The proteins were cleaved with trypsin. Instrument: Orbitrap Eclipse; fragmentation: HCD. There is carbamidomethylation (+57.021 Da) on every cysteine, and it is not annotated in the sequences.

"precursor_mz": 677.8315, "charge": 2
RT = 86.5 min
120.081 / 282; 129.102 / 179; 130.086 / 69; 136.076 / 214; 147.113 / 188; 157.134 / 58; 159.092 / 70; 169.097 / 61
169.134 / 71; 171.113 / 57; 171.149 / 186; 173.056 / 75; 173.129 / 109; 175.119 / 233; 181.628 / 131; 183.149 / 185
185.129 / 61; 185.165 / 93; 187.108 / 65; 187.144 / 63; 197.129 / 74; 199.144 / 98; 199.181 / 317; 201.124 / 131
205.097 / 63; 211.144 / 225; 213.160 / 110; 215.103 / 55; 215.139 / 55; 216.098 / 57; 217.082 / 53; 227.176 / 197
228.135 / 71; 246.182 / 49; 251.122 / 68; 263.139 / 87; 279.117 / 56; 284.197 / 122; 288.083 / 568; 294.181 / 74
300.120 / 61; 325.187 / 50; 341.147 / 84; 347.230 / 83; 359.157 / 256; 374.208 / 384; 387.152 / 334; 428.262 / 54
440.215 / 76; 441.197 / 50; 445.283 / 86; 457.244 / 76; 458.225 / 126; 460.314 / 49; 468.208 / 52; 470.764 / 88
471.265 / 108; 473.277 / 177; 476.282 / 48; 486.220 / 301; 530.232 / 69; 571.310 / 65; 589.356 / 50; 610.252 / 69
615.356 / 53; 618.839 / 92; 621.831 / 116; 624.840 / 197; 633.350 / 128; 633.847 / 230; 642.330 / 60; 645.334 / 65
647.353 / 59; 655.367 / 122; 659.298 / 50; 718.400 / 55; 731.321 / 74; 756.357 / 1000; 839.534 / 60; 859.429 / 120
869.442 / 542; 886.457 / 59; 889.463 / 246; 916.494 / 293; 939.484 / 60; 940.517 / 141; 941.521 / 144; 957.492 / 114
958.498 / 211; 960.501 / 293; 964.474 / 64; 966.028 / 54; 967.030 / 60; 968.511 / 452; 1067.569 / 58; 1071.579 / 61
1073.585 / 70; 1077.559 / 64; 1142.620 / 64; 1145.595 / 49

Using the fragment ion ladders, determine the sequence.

With a charge of 2+, the precursor at m/z 677.8315 amounts to 1353.648 Da as a neutral molecule.

In the y series, reading runs from the C-terminus and begins at water plus a proton (19.018):
y1 147.113: +128.095 = K
y2 294.181: +147.068 = F
y3 457.244: +163.063 = Y
y5 659.298: +202.054 = a mass that would fit D + S
y6 756.357: +97.059 = P
y7 869.442: +113.085 = L/I
y8 968.511: +99.069 = V
Delta mass, final y ion to intact peptide (MH+): 386.14 = unidentified residues

b series, N-terminal residue first, counted from a proton (1.007):
b2 173.056: +172.049 = a mass that would fit D + G
b3 288.083: +115.027 = D
b4 387.152: +99.069 = V
b5 486.220: +99.068 = V

These steps get as far as [172.049 Da]DVVLP[202.054 Da]YFK, leaving the gaps open. Any L could be I.

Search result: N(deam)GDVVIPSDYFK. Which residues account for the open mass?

The gap of 172.049 is N(deam)G, calculated 172.048.
The gap of 202.054 is SD, calculated 202.059.
The whole peptide comes to 1353.645 Da, against 1353.648 measured.

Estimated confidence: secure
Annotated peaks: imm(F) = 120.081 | y(1)-18 = 129.102 | y(1)-17 = 130.086 | imm(Y) = 136.076 | y(1) = 147.113 | b(2) = 173.056 | b(3) = 288.083 | y(2) = 294.181 | PSD internal = 300.120 | a(4) = 359.157 | b(4) = 387.152 | y(3)-17 = 440.215 | y(3) = 457.244 | a(5) = 458.225 | b(5)-18 = 468.208 | b(5) = 486.220 | PSDYF internal = 610.252 | y(5) = 659.298 | y(6) = 756.357 | y(7) = 869.442 | y(8) = 968.511